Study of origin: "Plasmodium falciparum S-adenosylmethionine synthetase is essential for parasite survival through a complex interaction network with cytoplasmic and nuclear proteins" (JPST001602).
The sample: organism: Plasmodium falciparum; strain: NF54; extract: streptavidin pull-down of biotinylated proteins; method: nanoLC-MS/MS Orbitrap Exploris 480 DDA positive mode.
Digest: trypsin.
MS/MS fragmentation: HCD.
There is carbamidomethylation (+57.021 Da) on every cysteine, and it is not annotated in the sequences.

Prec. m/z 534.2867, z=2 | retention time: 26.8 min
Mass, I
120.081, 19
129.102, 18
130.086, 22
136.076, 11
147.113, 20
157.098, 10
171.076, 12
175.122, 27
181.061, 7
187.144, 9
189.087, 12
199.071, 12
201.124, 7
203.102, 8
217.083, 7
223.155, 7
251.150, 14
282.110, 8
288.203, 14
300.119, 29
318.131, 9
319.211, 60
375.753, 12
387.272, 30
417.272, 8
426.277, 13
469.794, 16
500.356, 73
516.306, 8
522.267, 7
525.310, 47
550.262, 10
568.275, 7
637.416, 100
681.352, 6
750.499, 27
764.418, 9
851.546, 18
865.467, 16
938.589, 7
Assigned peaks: y1-NH3 130.09; y1 147.11; immonium F 120.08; y1-H2O 129.10; y7 865.47; y6 764.42; b2 203.10
Candidates, best first:
1. TTTFEEIVK [0.90]
Modified residues: none
Monoisotopic mass: 1066.5546 Da
Cleavages seen: 3 of 8
Measured neutral mass: 1066.559 Da
Order taken from the database: F4-V8